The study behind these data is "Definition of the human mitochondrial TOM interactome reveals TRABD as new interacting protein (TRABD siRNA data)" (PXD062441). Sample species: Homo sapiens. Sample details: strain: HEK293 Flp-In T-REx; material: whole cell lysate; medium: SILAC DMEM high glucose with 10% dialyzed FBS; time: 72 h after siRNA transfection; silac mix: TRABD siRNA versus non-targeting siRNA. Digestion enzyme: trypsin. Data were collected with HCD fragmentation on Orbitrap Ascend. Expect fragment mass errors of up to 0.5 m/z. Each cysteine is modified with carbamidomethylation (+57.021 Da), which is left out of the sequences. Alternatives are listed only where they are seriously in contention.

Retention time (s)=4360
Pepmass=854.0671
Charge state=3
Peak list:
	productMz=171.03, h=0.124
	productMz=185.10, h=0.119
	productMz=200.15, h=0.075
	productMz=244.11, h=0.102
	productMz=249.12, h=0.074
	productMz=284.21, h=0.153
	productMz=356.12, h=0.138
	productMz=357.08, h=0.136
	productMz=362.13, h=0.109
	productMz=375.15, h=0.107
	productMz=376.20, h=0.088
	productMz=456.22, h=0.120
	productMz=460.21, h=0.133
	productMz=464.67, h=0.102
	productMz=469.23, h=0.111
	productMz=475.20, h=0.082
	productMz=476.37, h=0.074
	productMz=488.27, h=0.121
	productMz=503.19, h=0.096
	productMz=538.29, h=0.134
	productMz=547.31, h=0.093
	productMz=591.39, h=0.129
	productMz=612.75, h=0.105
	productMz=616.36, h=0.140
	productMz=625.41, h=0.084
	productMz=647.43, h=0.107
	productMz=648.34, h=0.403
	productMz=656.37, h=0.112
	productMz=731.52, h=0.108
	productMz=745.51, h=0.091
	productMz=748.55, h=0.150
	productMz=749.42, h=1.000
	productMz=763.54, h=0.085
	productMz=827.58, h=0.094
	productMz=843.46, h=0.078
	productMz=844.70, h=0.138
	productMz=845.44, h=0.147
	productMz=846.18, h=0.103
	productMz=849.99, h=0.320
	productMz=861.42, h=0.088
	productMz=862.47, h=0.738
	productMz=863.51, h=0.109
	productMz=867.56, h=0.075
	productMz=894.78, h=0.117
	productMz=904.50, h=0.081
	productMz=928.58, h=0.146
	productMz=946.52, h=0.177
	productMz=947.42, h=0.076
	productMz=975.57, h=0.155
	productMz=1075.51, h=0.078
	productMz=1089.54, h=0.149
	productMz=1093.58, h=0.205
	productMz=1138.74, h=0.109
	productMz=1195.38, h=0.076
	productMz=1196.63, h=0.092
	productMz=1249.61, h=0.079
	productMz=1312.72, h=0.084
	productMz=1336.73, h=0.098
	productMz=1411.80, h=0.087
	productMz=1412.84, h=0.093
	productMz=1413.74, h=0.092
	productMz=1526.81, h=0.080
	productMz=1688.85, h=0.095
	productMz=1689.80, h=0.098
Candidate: FPEELTQTFMSCNLITGMFQR(+10)
Match confidence: 99%
Alternatives: n/a
Modified residues: a heavy SILAC label on R21; Mass error: -1.6 ppm; Explained intensity: 58%; Species: Homo sapiens; Measured neutral mass: 2559.179 Da
Marked peaks:
y1 185.10
b3-H2O 356.12
y6++ 375.15
y3 460.21
y8++ 488.27
b4 503.19
b9++ 547.31
y4 591.39
b10++ 612.75
b5 616.36
y10++ 625.41
b11-H2O++ 647.43
y5 648.34
b11++ 656.37
y6 749.42
b7 845.44
b14++ 849.99
y7 862.47
y7 isotope 863.51
b8 946.52
b8 isotope 947.42
y8 975.57
b9-H2O 1075.51
y9 1089.54
b9 1093.58
y10 1249.61
y11 1336.73